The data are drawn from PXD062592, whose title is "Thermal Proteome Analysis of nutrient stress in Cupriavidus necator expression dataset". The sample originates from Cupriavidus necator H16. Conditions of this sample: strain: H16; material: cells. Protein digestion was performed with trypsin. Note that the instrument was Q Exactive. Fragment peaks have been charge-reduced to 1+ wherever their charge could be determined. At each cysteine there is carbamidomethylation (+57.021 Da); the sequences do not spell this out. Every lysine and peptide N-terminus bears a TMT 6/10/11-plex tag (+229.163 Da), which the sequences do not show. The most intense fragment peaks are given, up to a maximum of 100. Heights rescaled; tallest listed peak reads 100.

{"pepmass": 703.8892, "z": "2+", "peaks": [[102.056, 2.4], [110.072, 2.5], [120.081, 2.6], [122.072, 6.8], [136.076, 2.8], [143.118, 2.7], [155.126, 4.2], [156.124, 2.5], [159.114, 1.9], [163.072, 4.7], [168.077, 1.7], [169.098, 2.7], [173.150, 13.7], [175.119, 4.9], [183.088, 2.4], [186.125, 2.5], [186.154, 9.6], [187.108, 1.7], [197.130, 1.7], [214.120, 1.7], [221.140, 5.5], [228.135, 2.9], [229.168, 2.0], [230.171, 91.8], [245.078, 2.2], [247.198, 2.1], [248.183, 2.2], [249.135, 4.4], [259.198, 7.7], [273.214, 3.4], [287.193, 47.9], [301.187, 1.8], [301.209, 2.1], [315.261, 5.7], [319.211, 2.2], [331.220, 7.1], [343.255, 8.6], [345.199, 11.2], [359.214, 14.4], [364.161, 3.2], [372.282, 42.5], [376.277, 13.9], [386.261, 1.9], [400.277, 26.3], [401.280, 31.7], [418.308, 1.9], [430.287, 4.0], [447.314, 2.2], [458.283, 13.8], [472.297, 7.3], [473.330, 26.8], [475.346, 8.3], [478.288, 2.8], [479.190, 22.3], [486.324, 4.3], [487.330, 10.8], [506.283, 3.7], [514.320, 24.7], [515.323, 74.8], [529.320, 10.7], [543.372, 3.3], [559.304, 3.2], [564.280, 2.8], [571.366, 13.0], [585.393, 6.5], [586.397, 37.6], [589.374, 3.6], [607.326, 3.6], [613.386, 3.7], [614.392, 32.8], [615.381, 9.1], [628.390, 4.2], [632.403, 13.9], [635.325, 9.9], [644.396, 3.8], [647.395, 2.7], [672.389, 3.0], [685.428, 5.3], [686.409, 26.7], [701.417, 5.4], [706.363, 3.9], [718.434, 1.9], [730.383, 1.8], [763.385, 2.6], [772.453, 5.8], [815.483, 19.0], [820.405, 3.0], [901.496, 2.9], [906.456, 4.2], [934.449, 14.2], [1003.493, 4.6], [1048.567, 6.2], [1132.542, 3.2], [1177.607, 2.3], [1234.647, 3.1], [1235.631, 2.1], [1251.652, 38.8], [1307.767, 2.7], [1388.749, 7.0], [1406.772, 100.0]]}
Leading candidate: EFEAGGNPK
Confidence in the match: probable, 90%
Formula: C57[13C]8H101N13[15N]2O19
Calculated monoisotopic mass: 1405.7607 Da
Precursor mass error: +2.2 ppm
Share of listed intensity explained: 31%
Cleavages seen: 8 of 8
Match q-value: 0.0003
Measured neutral mass: 1405.764 Da
Termini: one end was not made by the enzyme
Peak annotations:
mz,ion
376.277,y1
473.330,y2
644.396,y4
701.417,y5
772.453,y6
901.496,y7
1048.567,y8
359.214,b1
506.283,b2
635.325,b3
706.363,b4
763.385,b5
820.405,b6
934.449,b7
331.220,a1
478.288,a2
607.326,a3
906.456,a7
1406.772,precursor
102.056,immonium E
120.081,immonium F
230.171,tag ion